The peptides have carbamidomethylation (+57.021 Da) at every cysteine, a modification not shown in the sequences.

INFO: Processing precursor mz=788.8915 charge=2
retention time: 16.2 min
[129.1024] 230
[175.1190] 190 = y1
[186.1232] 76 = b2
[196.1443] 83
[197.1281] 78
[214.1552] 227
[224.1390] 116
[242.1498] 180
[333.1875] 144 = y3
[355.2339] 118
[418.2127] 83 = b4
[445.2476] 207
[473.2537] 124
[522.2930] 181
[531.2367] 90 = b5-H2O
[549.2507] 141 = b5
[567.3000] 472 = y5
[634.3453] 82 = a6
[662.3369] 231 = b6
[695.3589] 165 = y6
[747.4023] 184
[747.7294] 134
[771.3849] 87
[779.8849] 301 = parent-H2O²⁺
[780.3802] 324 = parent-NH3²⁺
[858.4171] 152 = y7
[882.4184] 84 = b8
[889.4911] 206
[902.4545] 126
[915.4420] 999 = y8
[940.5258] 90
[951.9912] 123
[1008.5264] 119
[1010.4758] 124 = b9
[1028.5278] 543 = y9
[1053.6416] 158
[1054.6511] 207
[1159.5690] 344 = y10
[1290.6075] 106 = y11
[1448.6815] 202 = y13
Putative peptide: KGTMMIGYQPHGTR
Confidence: near certain
Next best: nothing close
Mods: none
Calculated monoisotopic mass: 1575.7650 Da
Precursor mass error: +2.2 ppm
Backbone bonds with an ion: 11 of 13
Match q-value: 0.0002
Protein: Cysteine sulfinic acid decarboxylase (Csad, Q9DBE0)
Protein's organism: Mus musculus
Observed mass: 1575.768 Da
Stretches of unproven order: P10-H11, G12-T13

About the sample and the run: organism=Mus musculus. Serum-free conditioned medium (24 h) concentrated with 3-kDa filter; 10 µg SDS-PAGE, <40 kDa region cut into ten bands, in-gel trypsin digestion; nanoLC-MS/MS on Q Exactive, data-dependent top-15. Sample conditions: strain: immortalized brown preadipocytes; material: conditioned medium of differentiated brown adipocytes; medium: serum-free medium, 24 h; extract: 3-kDa concentrated secreted proteins, in-gel tryptic digest. enzyme=trypsin. Spectra from Q Exactive.